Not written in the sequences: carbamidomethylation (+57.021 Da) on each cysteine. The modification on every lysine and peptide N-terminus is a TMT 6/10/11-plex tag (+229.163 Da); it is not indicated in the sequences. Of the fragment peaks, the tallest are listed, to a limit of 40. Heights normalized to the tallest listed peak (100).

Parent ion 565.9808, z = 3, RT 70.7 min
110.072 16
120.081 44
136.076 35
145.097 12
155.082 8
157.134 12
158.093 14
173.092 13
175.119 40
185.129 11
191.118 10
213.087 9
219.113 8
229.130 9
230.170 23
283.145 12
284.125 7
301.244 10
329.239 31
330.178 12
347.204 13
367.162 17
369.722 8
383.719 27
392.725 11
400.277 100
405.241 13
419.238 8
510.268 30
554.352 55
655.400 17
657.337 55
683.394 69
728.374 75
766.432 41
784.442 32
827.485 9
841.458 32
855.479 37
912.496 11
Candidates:
1. VAPGETALAFYTAR, 0.99
Error: +0.7 ppm
Backbone bonds with an ion: 11 of 13
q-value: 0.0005
Protein match: Cytochrome c oxidase assembly protein COX11, mitochondrial (Cox11, Q9VMQ6)
Taxon: Drosophila melanogaster
Observed mass: 1694.921 Da
Labelled peaks:
  175.119 y1
  347.204 y3
  510.268 y4
  657.337 y5
  728.374 y6
  841.458 y7
  912.496 y8
  329.239 b1
  400.277 b2
  554.352 b4
  683.394 b5
  784.442 b6
  855.479 b7
  158.093 y1-17
  229.130 y2-17
  330.178 y3-17
  766.432 b6-18
  301.244 a1
  655.400 a5
  827.485 a7
  145.097 internal-TA-28
  155.082 internal-PG
  157.134 internal-AL-28
  173.092 internal-TA
  185.129 internal-AL
  191.118 internal-AF-28
  219.113 internal-AF
  284.125 internal-PGE
  120.081 imm F
  136.076 imm Y
  230.170 cleaved tag

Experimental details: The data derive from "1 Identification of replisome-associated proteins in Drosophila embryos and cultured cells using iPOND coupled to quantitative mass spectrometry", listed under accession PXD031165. The sample was prepared from Drosophila melanogaster. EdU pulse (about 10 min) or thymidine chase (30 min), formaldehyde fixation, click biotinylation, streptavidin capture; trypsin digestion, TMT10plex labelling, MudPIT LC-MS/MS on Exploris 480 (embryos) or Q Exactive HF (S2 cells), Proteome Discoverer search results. The sample: extract: iPOND streptavidin pull-down of EdU-labelled nascent chromatin; multiplexed conditions: EdU pulse and thymidine chase replicates. For digestion, trypsin was used. These are HCD spectra.